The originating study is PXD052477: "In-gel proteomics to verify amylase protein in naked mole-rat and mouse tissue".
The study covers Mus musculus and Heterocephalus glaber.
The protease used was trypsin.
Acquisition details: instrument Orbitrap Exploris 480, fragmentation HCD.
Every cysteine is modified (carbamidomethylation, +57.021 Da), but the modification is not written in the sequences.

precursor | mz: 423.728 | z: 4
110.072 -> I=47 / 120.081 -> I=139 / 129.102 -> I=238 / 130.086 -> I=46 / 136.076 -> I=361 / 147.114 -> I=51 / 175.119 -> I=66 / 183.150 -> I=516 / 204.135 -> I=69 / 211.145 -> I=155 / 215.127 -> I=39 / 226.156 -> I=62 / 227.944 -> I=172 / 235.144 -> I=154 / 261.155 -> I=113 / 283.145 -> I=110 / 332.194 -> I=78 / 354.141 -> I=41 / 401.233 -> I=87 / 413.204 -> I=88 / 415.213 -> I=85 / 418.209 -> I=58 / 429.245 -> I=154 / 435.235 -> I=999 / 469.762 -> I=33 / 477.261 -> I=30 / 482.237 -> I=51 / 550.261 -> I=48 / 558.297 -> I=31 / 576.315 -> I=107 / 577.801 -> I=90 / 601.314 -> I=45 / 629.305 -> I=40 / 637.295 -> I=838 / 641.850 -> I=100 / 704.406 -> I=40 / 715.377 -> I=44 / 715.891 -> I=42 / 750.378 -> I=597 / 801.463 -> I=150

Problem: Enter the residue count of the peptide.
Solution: A total of 15 residues.

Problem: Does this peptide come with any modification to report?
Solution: No.

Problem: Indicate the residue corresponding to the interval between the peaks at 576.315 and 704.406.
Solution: Observed 128.091, residue mass 128.095, matched to lysine (K).

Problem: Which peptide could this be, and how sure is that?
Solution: VYFKDTHPKFPAGGK
Certainty: very strong

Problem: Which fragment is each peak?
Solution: H immonium (110.072), F immonium (120.081), y1-18 (129.102), y1-17 (130.086), Y immonium (136.076), y1 (147.114), y2 (204.135), y5^2 (215.127), a2 (235.144), y3 (261.155), y4 (332.194), int(DTH) (354.141), y8^2 (401.233), y5 (429.245), y9^2 (469.762), y13^3 (477.261), int(KDTH) (482.237), y6 (576.315), y11^2 (577.801), y12^2 (641.850), y7 (704.406), y13^2 (715.377), y8 (801.463)

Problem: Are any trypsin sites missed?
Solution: 2, C-terminal to K4 and K9.

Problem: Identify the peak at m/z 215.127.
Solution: The ion y5^2 gives the peak at m/z 215.127; it corresponds to the last 5 residues (PAGGK), charge 2+.

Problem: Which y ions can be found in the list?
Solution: y1, y2, y3, y4, y5, y6, y7, y8, y9, y11, y12 and y13.

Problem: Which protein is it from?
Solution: NADH-cytochrome b5 reductase 3 (Cyb5r3, Q9DCN2, Mus musculus), residues 112 to 126; number of other genes with the same peptide: 3.